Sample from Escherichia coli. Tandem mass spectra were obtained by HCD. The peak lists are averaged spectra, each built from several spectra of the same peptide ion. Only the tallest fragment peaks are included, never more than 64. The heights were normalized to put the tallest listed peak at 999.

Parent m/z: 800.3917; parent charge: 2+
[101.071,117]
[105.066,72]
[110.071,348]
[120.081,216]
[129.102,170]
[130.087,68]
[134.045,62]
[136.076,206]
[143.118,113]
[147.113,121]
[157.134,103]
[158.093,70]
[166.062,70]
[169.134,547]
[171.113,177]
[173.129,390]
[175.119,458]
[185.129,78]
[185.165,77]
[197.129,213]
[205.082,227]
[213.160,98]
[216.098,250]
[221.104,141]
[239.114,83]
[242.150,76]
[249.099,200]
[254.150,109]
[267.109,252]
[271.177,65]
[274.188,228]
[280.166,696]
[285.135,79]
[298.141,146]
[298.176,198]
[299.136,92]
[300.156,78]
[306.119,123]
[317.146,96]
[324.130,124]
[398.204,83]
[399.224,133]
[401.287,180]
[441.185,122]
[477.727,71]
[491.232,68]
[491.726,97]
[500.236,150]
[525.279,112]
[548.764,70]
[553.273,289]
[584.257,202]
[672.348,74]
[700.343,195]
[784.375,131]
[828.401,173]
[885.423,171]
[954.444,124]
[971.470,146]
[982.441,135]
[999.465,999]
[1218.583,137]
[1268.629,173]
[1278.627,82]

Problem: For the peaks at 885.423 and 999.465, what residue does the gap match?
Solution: Gap of 114.042 observed, consistent with residue mass 114.043 for asparagine (N).

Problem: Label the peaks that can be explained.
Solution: 134.05 = y1 | 205.08 = y2 | 216.10 = b2 | 317.15 = b3 | 553.27 = b5 | 700.34 = b6 | 828.40 = b7 | 885.42 = b8 | 999.47 = b9 | 500.24 = b9++ | 548.76 = b10++ | 299.14 = b3-H2O | 398.20 = b4-H2O | 982.44 = b9-NH3 | 491.23 = b9-H2O++ | 491.73 = b9-NH3++ | 1278.63 = b12-H2O | 525.28 = a5 | 672.35 = a6 | 971.47 = a9 | 280.17 = internal PVT-H2O | 298.18 = internal PVT | 101.07 = immonium Q | 110.07 = immonium H | 120.08 = immonium F

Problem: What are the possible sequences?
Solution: SQTVHFQGNPVTVAN[+0.9840]
Estimated probability: 0.99

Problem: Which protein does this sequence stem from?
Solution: Thiol peroxidase (tpx, P0A862), residues 2 to 16.

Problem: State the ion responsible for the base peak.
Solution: The peak at m/z 999.465 is the ion b9, which here means the first 9 residues (SQTVHFQGN), charge 1+.

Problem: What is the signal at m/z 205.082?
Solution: The peak at m/z 205.082 is assigned to y2, which represents the last 2 residues (AN), charge 1+.